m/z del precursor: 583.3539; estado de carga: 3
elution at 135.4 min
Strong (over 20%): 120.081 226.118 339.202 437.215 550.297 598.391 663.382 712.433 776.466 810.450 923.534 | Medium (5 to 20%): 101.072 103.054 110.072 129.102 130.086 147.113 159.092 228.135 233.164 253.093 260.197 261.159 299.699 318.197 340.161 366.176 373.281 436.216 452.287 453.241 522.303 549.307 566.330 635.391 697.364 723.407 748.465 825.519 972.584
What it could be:
- LAHDILLFLNPQLLK 0.99
Molecular formula: C84H138N20O20
Cleavages seen: 10 of 14
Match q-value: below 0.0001
Neutral mass: 1747.040 Da
Residues whose order the peaks leave open: L1-D4, P11-Q12
Peak annotations: 101.072 imm. Q; 110.072 imm. H; 120.081 imm. F; 129.102 y1-H2O; 130.086 y1-NH3; 147.113 y1; 226.118 PQ internal; 228.135 LN internal; 233.164 LF-CO internal; 253.093 HD internal; 260.197 y2; 261.159 LF internal; 299.699 y5++; 339.202 PQL internal; 340.161 NPQ internal; 366.176 HDI internal; 373.281 y3; 437.215 b4; 452.287 PQLL internal; 522.303 a5; 550.297 b5; 598.391 y5; 635.391 a6; 663.382 b6; 712.433 y6; 776.466 b7; 825.519 y7; 923.534 b8; 972.584 y8

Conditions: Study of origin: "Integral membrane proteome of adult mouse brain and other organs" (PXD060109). This one is from Mus musculus. Label-free quantitative proteomics of integral membrane fractions from brain and other organs of adult wild-type mice, used to compare the abundance of calcium transport systems (PMCA, NCX, SERCA) across tissues. There is one run per tissue. Experimental condition: genotype: wild type; material: kidney; extract: integral membrane fraction (carbonate-extracted); time: adult. Digestion was done with trypsin.